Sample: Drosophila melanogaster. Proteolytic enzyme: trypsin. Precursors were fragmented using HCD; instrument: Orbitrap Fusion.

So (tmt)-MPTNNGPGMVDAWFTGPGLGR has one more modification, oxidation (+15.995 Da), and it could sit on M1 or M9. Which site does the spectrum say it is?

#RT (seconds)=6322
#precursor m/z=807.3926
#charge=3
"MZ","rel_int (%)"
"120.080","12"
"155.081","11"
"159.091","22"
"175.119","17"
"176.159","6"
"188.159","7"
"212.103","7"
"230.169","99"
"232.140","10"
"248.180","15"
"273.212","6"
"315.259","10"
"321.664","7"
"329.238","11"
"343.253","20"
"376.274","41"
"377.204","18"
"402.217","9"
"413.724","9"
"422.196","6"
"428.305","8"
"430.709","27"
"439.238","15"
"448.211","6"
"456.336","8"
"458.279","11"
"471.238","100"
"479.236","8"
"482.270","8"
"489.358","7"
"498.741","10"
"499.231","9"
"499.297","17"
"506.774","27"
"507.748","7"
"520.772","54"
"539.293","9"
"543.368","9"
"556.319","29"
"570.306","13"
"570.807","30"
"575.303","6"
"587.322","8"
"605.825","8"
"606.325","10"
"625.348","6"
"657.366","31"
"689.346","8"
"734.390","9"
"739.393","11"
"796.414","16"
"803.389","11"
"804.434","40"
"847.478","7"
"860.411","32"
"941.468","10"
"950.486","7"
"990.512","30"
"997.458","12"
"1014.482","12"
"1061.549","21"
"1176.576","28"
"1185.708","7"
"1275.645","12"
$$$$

Modified at M1: (tmt)-M(ox)PTNNGPGMVDAWFTGPGLGR. The ions b1 at 377.204, b6 at 860.411 and b8 at 1014.482 fit M1 and not M9.

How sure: 0.99
Fragment annotation: F immonium 120.080 | W immonium 159.091 | y1 175.119 | internal GPG 212.103 | intact tag 230.169 | y2 232.140 | b1 377.204 | y5-NH3 482.270 | y5 499.297 | y6-NH3 539.293 | y6 556.319 | b3 575.303 | b4-CH4SO 625.348 | y7 657.366 | b4 689.346 | b5-CH4SO 739.393 | b6-CH4SO 796.414 | b5 803.389 | y8 804.434 | b6 860.411 | b8-CH4SO 950.486 | y9 990.512 | b8-NH3 997.458 | b8 1014.482 | y10 1061.549 | y11 1176.576 | y12 1275.645